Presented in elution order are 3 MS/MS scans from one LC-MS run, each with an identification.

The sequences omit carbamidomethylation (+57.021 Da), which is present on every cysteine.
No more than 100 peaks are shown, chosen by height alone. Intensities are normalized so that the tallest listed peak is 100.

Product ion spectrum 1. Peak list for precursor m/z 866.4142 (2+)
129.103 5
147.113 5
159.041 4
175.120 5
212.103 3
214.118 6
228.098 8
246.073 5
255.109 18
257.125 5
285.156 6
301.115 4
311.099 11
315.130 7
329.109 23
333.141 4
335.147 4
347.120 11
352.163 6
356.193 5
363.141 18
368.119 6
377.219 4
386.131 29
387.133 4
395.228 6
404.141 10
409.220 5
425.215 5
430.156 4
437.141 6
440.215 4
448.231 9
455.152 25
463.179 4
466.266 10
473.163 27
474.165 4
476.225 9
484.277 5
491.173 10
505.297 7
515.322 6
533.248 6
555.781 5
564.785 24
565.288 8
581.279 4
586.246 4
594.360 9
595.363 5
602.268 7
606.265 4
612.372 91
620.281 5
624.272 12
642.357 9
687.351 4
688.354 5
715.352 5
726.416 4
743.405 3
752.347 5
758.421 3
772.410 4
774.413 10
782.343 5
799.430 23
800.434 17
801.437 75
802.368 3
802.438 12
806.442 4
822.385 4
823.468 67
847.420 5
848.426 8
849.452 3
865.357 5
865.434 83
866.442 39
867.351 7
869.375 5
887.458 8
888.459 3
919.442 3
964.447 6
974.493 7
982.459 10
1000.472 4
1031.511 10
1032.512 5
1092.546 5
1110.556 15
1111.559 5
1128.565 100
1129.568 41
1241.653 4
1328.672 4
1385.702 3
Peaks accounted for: {"129.10": "y1-H2O", "147.11": "y1", "159.04": "b1", "246.07": "b2", "329.11": "b3-H2O", "333.14": "internal STGS", "347.12": "b3", "386.13": "b4-H2O", "387.13": "b4-H2O M+1", "404.14": "b4", "463.18": "a5", "473.16": "b5-H2O", "474.17": "b5-H2O M+1", "491.17": "b5", "505.30": "y5", "555.78": "y12-H2O^2", "564.79": "y12^2", "565.29": "y12^2 M+1", "586.25": "b6-H2O", "642.36": "y6", "743.41": "y7", "887.46": "y9", "888.46": "y9 M+1", "974.49": "y10", "1031.51": "y11", "1032.51": "y11 M+1", "1110.56": "y12-H2O", "1111.56": "y12-H2O M+1", "1128.57": "y12", "1129.57": "y12 M+1", "1241.65": "y13", "1328.67": "y14", "1385.70": "y15"}
Possible identities:
1. (carb)-DSTGSLPGSGSTHGTSLK | 99%
Mods: carbamylation on the N-terminus
Molecular formula: C69H114N22O30
From protein: Nuclear receptor coactivator 2 (NCOA2, Q15596)

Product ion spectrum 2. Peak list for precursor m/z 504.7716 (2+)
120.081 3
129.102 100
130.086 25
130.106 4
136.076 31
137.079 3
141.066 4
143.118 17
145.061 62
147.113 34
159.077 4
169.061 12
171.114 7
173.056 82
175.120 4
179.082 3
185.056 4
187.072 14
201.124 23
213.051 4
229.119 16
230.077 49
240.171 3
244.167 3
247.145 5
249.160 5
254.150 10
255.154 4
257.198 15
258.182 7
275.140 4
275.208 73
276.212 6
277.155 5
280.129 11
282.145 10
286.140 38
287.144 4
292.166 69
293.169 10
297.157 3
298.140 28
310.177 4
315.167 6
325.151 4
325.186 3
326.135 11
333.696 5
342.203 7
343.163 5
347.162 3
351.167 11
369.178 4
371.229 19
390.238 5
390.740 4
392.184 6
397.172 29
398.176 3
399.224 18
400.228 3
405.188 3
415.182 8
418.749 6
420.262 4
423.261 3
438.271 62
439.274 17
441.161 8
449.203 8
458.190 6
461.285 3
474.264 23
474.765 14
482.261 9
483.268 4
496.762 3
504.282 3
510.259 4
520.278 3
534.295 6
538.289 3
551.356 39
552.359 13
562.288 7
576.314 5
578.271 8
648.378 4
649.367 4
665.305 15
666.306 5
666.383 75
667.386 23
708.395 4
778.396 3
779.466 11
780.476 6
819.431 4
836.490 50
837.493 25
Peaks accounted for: {"129.10": "y1-H2O", "130.09": "y1-NH3", "130.11": "y1-H2O M+1", "136.08": "immonium Y", "137.08": "immonium Y M+1", "143.12": "internal GL-CO", "145.06": "a1", "147.11": "y1", "171.11": "internal GL", "173.06": "b1", "201.12": "internal LD-CO", "229.12": "internal LD", "230.08": "b2", "249.16": "internal IY-CO", "257.20": "y2-H2O", "258.18": "y2-NH3", "275.21": "y2", "276.21": "y2 M+1", "277.16": "internal IY", "286.14": "internal GLD", "287.14": "internal GLD M+1", "292.17": "internal YK", "293.17": "internal YK M+1", "315.17": "a3", "325.15": "b3-H2O", "325.19": "y5-NH3^2", "333.70": "y5^2", "342.20": "internal LDI", "343.16": "b3", "390.24": "y6^2", "390.74": "y6^2 M+1", "392.18": "internal DIY", "399.22": "internal GLDI", "400.23": "internal GLDI M+1", "418.75": "y7^2", "420.26": "y3-H2O", "438.27": "y3", "439.27": "y3 M+1", "458.19": "b4", "520.28": "internal DIYK", "551.36": "y4", "552.36": "y4 M+1", "648.38": "y5-H2O", "666.38": "y5", "667.39": "y5 M+1", "779.47": "y6", "780.48": "y6 M+1", "836.49": "y7", "837.49": "y7 M+1"}
Possible identities:
1. (carb)-EGLDIYKK | 99%
Mods: carbamylation on the N-terminus
Molecular formula: C45H73N11O15
From protein: Phosphatidylinositol-binding clathrin assembly protein (PICALM, Q13492)

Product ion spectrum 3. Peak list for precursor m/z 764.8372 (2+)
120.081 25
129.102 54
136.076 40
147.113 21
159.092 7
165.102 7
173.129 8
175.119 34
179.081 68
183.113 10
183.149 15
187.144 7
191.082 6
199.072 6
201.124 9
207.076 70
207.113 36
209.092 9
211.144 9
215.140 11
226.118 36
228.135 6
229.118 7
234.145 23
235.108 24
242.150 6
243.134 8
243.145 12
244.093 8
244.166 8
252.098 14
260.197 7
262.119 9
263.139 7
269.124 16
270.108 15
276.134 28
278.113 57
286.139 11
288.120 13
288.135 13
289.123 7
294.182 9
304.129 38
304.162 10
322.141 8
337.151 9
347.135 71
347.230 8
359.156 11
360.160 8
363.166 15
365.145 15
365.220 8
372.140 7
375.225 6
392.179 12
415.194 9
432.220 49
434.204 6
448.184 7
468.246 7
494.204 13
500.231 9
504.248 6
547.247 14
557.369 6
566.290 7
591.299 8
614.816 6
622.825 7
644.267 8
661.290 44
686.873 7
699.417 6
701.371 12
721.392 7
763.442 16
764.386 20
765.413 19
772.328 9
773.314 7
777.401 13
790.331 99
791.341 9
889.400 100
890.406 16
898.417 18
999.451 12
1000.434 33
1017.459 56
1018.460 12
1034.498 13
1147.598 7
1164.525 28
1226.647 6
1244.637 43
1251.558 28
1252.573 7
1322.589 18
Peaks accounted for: {"120.08": "immonium F", "136.08": "immonium Y", "175.12": "y1", "179.08": "a1", "201.12": "internal VE-CO", "207.08": "b1", "207.11": "internal SF-CO", "228.14": "internal QV", "229.12": "internal VE", "235.11": "internal SF", "244.09": "internal EN", "276.13": "internal FQ", "278.11": "b2", "304.16": "y2", "337.15": "a3", "347.14": "b3-H2O", "363.17": "internal SFQ", "365.15": "b3", "415.19": "y3-NH3", "432.22": "y3", "434.20": "internal ASFQ", "494.20": "b4-H2O", "500.23": "y8-H2O^2", "504.25": "internal FQVE", "547.25": "y4", "644.27": "y5-NH3", "661.29": "y5", "772.33": "y6-H2O", "790.33": "y6", "791.34": "y6 M+1", "889.40": "y7", "890.41": "y7 M+1", "999.45": "y8-H2O", "1000.43": "y8-NH3", "1017.46": "y8", "1018.46": "y8 M+1", "1164.53": "y9", "1251.56": "y10", "1322.59": "y11"}
Possible identities:
1. (carb)-YASFQVENDQER | 99%
Mods: carbamylation on the N-terminus
Molecular formula: C64H93N19O25
From protein: Protein transport protein Sec24C (SEC24C, P53992)

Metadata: The sample analysed here came from Homo sapiens. Recorded for this sample: clinical group: histologically normal; time: adult; material: monocytes; extract: basic reversed-phase peptide fractionation; method: basic reversed-phase fractionation, LTQ Orbitrap Elite; fraction: 24. Enzyme used for proteolysis: trypsin. Fragmentation was done with HCD.